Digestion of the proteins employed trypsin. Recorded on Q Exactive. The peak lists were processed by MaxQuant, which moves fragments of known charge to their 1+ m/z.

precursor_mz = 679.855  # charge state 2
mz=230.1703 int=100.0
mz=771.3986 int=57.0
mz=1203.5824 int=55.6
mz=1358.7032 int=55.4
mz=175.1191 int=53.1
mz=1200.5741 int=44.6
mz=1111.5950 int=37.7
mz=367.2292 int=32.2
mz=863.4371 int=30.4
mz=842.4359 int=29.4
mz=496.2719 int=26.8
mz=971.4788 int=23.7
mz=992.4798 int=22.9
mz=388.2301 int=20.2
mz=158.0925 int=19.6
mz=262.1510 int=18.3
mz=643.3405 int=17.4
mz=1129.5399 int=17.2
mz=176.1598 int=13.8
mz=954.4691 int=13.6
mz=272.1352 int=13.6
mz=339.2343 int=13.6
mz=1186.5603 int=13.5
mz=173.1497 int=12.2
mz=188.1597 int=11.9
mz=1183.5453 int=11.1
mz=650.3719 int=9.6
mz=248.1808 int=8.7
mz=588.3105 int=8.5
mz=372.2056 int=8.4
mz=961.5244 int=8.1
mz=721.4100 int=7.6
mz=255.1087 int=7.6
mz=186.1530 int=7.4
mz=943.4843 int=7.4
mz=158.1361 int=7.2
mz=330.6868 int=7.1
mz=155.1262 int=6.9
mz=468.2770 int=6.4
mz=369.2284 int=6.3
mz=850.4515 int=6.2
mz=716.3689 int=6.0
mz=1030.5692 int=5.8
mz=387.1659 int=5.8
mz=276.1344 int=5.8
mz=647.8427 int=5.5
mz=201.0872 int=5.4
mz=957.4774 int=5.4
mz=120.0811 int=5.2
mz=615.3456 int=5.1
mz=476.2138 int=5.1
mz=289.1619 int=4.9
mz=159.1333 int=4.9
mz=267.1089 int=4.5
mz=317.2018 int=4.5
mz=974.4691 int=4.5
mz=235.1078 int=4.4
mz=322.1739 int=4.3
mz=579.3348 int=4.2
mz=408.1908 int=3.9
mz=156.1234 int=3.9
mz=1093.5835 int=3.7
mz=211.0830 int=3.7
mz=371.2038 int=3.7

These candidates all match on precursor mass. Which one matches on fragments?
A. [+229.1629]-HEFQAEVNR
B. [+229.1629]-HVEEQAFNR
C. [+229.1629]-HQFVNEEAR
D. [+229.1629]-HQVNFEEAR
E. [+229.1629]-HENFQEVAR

Choice A, [+229.1629]-HEFQAEVNR. How many b and y ions does each candidate match? 13 for A, 4 for B, 3 for C, 3 for D and 5 for E.

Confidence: 0.99
Fragment matches: 175.1191 y1; 289.1619 y2; 388.2301 y3; 588.3105 y5; 716.3689 y6; 863.4371 y7; 992.4798 y8; 367.2292 b1; 496.2719 b2; 643.3405 b3; 771.3986 b4; 842.4359 b5; 971.4788 b6; 158.0925 y1-NH3; 272.1352 y2-NH3; 371.2038 y3-NH3; 974.4691 y8-H2O; 339.2343 a1; 468.2770 a2; 615.3456 a3; 943.4843 a6; 1358.7032 precursor; 201.0872 internal-AE; 276.1344 internal-FQ; 476.2138 internal-EFQA; 120.0811 imm F; 230.1703 intact tag